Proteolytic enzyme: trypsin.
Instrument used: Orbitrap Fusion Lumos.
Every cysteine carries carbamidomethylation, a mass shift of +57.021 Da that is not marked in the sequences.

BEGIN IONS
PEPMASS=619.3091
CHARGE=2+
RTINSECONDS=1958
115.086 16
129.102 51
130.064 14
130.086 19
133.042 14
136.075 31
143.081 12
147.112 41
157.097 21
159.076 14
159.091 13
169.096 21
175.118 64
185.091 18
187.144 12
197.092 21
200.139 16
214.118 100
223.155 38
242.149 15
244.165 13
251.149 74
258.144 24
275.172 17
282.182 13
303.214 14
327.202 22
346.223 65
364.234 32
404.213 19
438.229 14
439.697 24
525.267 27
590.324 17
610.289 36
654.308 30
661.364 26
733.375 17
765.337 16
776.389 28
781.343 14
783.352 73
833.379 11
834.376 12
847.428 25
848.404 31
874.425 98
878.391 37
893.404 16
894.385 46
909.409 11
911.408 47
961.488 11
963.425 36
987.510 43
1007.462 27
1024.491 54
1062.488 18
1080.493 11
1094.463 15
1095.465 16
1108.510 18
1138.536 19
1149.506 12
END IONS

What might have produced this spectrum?
VNLQEESYQK
ID confidence: confident

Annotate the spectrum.
y1 147.112
y2 275.172
y3 438.229
y4 525.267
y5 654.308
y6 783.352
y7 911.408
y8 1024.491
y9 1138.536
b2 214.118
b3 327.202
y1-H2O 129.102
y1-NH3 130.086
y2-NH3 258.144
y6-H2O 765.337
y7-H2O 893.404
y7-NH3 894.385
y8-NH3 1007.462
b2-NH3 197.092
imm. Y 136.075